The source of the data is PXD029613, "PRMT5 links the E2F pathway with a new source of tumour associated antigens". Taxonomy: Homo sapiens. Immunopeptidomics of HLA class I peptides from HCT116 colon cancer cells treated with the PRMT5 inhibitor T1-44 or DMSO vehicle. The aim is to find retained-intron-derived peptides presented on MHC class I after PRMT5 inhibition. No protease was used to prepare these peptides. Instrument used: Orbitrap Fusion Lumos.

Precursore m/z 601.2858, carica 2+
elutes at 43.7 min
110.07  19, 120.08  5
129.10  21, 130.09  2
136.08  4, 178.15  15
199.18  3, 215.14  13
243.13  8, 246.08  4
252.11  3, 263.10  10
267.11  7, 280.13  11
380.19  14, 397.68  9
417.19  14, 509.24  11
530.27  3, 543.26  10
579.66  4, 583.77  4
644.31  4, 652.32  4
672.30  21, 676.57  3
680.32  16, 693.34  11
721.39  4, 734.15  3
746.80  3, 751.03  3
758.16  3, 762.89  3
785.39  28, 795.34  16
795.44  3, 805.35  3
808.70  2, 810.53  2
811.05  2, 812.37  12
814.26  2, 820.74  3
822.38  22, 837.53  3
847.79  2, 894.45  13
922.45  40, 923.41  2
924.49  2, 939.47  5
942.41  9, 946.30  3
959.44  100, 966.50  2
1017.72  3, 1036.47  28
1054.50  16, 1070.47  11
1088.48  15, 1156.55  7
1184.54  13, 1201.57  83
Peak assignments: 110.07 -> Imm-H, 120.08 -> Imm-F, 136.08 -> Imm-Y, 215.14 -> a2, 243.13 -> b2, 252.11 -> HN internal, 263.10 -> y2-NH3, 267.11 -> EH internal, 280.13 -> y2, 380.19 -> b3, 417.19 -> y3, 509.24 -> b4, 530.27 -> y4, 543.26 -> HEYI internal, 644.31 -> a5, 672.30 -> b5, 693.34 -> y5, 785.39 -> b6, 805.35 -> y6-NH3, 822.38 -> y6, 894.45 -> a7, 922.45 -> b7, 942.41 -> y7-NH3, 959.44 -> y7, 1070.47 -> y8-H2O, 1088.48 -> y8, 1201.57 -> precursor
Interpretation: LEHEYIHNF
Probability: 99%
Modified residues: none
Formula: C56H76N14O16
Monoisotopic mass: 1200.5564 Da
Precursor error: +0.6 ppm
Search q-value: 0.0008
Neutral mass: 1200.557 Da
Order not shown by the fragments: N8-F9